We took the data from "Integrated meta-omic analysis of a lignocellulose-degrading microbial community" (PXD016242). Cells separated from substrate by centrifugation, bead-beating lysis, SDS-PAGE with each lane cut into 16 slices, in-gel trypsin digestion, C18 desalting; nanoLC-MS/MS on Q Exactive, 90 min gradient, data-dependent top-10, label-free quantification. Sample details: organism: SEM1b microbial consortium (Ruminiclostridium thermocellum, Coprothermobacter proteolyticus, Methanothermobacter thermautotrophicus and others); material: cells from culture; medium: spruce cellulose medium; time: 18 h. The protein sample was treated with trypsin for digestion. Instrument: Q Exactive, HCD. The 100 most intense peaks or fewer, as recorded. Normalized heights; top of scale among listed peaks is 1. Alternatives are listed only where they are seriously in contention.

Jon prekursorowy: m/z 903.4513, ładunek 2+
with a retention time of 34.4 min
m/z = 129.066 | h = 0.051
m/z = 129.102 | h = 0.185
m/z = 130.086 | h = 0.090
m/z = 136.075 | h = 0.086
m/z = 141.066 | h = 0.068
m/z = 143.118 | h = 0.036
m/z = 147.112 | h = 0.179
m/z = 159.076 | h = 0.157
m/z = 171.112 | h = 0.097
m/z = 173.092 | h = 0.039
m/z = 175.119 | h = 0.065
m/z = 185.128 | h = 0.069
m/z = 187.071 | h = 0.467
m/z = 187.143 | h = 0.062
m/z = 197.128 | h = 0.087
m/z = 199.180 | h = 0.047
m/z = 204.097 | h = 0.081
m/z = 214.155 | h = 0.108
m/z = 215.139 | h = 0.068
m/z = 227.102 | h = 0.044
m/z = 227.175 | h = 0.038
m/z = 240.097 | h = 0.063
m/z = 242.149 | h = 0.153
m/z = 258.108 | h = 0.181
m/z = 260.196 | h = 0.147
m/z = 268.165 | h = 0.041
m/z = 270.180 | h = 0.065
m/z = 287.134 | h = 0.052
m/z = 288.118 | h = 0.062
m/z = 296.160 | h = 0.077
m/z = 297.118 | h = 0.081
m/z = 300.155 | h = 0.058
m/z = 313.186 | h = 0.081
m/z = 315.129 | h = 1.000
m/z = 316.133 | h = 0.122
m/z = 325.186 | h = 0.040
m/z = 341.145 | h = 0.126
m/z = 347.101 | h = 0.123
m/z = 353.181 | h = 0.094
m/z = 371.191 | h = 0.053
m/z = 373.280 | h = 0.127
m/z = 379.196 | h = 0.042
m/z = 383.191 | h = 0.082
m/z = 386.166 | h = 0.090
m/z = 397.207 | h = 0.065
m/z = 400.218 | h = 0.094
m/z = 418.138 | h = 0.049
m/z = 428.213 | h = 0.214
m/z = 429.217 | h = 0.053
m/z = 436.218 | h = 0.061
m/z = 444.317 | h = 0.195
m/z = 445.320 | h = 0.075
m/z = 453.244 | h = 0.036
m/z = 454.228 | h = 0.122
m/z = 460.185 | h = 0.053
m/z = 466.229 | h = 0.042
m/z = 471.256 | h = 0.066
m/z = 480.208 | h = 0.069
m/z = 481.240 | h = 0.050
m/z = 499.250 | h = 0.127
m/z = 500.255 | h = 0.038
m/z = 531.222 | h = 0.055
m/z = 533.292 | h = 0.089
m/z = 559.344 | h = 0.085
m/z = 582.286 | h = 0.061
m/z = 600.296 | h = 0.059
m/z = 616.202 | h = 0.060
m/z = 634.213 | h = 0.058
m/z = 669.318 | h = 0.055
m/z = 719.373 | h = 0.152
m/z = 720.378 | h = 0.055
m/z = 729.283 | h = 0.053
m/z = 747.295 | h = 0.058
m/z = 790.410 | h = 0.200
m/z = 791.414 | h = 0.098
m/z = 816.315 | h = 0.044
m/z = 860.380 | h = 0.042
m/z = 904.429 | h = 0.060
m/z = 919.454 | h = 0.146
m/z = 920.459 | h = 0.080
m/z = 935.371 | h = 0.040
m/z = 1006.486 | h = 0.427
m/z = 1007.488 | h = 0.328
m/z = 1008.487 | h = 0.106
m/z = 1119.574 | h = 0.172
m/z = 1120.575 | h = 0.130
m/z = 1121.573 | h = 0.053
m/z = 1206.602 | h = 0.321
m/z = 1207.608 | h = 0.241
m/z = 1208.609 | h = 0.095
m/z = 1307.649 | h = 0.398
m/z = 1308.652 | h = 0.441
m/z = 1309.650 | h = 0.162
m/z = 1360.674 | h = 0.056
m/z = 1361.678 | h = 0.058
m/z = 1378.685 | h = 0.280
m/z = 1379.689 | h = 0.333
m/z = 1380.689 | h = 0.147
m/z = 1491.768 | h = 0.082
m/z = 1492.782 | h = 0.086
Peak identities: 147.112 [y1 +K] | 260.196 [y2 +L] | 373.280 [y3 +L] | 444.317 [y4 +A] | 559.344 [y5 +D] | 719.373 [y6 +C(cam)] | 790.410 [y7 +A] | 919.454 [y8 +E] | 1006.486 [y9 +S] | 1119.574 [y10 +L] | 1206.602 [y11 +S] | 1307.649 [y12 +T] | 1378.685 [y13 +A] | 1491.768 [y14 +L] | 187.071 [b2 +GE] | 315.129 [b3 +Q] | 428.213 [b4 +L] | 499.250 [b5 +A] | 600.296 [b6 +T] | 129.102 [y1-H2O] | 130.086 [y1-NH3] | 1360.674 [y13-H2O] | 297.118 [b3-H2O] | 481.240 [b5-H2O] | 582.286 [b6-H2O] | 669.318 [b7-H2O] | 159.076 [a2] | 287.134 [a3] | 400.218 [a4] | 471.256 [a5] | 173.092 [internal AT] | 185.128 [internal LA] | 199.180 [internal LL-CO] | 214.155 [internal QL-CO] | 227.175 [internal LL] | 240.097 [internal EQ-H2O] | 242.149 [internal QL] | 258.108 [internal EQ] | 288.118 [internal SEA] | 300.155 [internal DAL] | 313.186 [internal QLA] | 347.101 [internal AC(cam)D] | 353.181 [internal EQL-H2O] | 371.191 [internal EQL] | 418.138 [internal AC(cam)DA] | 460.185 [internal C(cam)DAL] | 316.133 [b3 iso1] | 429.217 [b4 iso1] | 445.320 [y4 iso1] | 500.255 [b5 iso1] | 720.378 [y6 iso1] | 791.414 [y7 iso1] | 920.459 [y8 iso1] | 1007.488 [y9 iso1] | 1008.487 [y9 iso2] | 1120.575 [y10 iso1] | 1121.573 [y10 iso2] | 1207.608 [y11 iso1] | 1208.609 [y11 iso2] | 1308.652 [y12 iso1] | 1309.650 [y12 iso2] | 1361.678 [y13-H2O iso1] | 1379.689 [y13 iso1] | 1380.689 [y13 iso2] | 1492.782 [y14 iso1]
Candidates, best first:
#1 GEQLATSLSEAC(cam)DALLK 99%
PTMs: carbamidomethylation on C12
Chemical formula: C75H128N20O29S
Mass error: +0.2 ppm
Intensity explained: 81%
Bonds covered: 15 of 16
Measured neutral mass: 1804.888 Da
Order not shown by the fragments: G1-E2